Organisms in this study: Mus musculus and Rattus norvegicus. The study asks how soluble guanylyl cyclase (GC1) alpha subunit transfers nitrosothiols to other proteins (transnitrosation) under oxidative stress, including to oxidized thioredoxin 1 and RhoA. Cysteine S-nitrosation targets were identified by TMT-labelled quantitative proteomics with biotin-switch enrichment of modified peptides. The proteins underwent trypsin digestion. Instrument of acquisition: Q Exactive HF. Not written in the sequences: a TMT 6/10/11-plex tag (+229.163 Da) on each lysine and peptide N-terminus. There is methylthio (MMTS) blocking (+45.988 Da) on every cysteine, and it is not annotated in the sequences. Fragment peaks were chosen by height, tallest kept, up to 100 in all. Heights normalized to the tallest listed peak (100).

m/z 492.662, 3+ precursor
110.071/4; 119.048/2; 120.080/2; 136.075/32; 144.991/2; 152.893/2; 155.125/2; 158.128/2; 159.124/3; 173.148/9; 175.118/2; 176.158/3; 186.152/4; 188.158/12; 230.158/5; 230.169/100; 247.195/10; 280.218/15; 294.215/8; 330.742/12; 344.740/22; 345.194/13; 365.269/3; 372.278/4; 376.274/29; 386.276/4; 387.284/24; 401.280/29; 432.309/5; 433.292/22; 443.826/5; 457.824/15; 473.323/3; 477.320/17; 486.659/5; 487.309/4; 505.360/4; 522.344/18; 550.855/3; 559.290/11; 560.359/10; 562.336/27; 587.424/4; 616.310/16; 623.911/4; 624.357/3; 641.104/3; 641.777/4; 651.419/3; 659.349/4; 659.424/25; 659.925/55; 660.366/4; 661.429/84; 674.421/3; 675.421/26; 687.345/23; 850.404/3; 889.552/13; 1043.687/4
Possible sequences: {"KTLIEGK": "99%"}
Modified residues: only the fixed ones
Chemical formula: C59[13C]12H125N12[15N]3O17
Monoisotopic mass: 1474.9691 Da
Bonds covered: 6 of 6
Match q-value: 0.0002
Measured neutral mass: 1474.964 Da
Residues whose order the peaks leave open: none
Fragment assignments: 376.274 [y1], 433.292 [y2], 562.336 [y3], 675.421 [y4], 889.552 [y6], 587.424 [b1], 294.215 [b1++], 344.740 [b2++], 401.280 [b3++], 457.824 [b4++], 1043.687 [b5], 522.344 [b5++], 550.855 [b6++], 486.659 [precursor-H2O+++], 230.169 [intact tag]